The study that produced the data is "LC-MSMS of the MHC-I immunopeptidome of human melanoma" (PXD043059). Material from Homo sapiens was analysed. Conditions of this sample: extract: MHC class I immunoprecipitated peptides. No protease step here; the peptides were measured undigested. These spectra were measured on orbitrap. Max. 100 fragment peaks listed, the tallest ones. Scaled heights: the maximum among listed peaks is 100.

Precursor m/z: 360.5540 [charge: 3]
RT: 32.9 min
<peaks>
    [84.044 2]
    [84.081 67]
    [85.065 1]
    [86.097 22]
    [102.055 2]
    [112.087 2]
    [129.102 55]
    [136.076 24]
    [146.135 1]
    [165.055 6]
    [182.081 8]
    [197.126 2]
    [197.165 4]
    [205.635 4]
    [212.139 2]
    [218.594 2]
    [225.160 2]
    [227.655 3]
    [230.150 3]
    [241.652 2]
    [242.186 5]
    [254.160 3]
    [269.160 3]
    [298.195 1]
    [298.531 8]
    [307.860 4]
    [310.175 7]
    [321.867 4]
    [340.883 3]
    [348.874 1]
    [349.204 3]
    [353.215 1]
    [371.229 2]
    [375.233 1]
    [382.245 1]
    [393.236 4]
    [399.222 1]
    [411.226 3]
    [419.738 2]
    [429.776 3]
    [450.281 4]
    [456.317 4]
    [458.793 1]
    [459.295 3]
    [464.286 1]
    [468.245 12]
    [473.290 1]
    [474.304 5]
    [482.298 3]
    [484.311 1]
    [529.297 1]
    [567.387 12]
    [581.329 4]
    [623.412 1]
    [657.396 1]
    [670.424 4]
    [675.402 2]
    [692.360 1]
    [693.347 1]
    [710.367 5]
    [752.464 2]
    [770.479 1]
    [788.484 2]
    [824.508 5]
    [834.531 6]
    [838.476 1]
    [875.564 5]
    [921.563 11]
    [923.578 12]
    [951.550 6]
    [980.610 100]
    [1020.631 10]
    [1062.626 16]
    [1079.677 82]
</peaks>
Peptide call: KLKELGTKY (prob. 99%)
Mass error: +1.4 ppm
Intensity explained: 31%
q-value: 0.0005
Taxon: Homo sapiens
Annotated peaks: K-NH3 immonium = 84.081; Y immonium = 136.076; L/I immonium = 86.097; y4 = 468.245; y1 = 182.081; y2 = 310.175; y8 = 951.550; b2 = 242.186; y6 = 710.367; y5 = 581.329; y3 = 411.226; b4-NH3 = 482.298; y7++ = 419.738; E-H2O immonium = 84.044; b7-H2O = 752.464; b2-NH3 = 225.160; E immonium = 102.055; b4-NH3++ = 241.652; y6-H2O = 692.360; b7 = 770.479; b5-NH3++ = 298.195; y6-NH3 = 693.347; y7 = 838.476
Another precursor seems to contribute: RPRPVLRSV/3 at m/z 360.56, with b2 = 254.160; y4 = 474.304; y6 = 670.424; b7 = 875.564; y8 = 923.578